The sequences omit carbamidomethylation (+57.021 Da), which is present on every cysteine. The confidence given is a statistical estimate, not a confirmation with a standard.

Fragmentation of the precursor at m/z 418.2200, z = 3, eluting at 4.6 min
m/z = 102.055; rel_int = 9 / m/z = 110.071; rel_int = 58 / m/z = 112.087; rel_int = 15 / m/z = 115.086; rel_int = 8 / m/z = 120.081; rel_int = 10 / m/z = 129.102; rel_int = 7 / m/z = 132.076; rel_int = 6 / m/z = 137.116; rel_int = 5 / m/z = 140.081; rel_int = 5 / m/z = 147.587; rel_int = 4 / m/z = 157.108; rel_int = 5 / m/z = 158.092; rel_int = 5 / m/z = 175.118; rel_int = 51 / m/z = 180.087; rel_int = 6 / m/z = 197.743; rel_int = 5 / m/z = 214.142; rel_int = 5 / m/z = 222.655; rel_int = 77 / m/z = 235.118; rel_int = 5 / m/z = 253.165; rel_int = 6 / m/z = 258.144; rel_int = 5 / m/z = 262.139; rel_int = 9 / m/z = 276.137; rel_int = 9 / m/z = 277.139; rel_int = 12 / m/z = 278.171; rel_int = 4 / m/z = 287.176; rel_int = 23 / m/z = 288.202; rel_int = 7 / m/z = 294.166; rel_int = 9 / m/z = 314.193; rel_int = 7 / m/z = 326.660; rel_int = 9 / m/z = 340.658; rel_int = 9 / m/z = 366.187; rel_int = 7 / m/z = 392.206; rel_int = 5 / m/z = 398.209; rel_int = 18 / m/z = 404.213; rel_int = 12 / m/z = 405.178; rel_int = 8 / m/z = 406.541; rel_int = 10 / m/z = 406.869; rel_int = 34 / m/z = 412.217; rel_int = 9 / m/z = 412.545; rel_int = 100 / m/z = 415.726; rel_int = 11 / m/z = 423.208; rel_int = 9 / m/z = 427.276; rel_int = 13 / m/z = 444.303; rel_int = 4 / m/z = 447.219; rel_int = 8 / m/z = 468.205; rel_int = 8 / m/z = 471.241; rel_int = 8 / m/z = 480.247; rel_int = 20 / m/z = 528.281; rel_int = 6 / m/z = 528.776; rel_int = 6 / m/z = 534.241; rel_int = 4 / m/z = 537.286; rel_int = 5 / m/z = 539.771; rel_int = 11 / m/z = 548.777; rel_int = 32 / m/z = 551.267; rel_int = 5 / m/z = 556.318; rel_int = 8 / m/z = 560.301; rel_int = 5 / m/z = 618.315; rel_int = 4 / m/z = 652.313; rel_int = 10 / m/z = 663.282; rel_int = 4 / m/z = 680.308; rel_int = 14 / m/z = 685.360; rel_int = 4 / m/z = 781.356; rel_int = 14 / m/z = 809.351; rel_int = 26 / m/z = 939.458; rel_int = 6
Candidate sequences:
* HREQEELRR [medium, 80%]
Observed mass: 1251.638 Da
Peak annotations: {"y1": 175.118, "y3": 444.303, "y3(2+)": 222.655, "y4(2+)": 287.176, "y6(2+)": 415.726, "y7(2+)": 480.247, "b2": 294.166, "b2(2+)": 147.587, "b3": 423.208, "b4": 551.267, "b4(2+)": 276.137, "b5": 680.308, "b5(2+)": 340.658, "b6": 809.351, "b6(2+)": 405.178, "b8(2+)": 539.771, "y1-18": 157.108, "y1-17": 158.092, "y2-17": 314.193, "y3-17": 427.276, "y3-17(2+)": 214.142, "y4-17": 556.318, "y4-18(2+)": 278.171, "y5-17": 685.360, "y7-18(2+)": 471.241, "b2-17": 277.139, "b4-17": 534.241, "b5-17": 663.282, "a5": 652.313, "a6": 781.356, "prec-18(3+)": 412.217, "prec-17(3+)": 412.545, "E immonium": 102.055, "H immonium": 110.071, "R-17 immonium": 112.087}

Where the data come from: Species: Homo sapiens. Experimental condition: strain: HEK293; material: cells; extract: total proteome; method: SILAC labelling; fraction: 06. Enzyme: trypsin. Fragmented using HCD.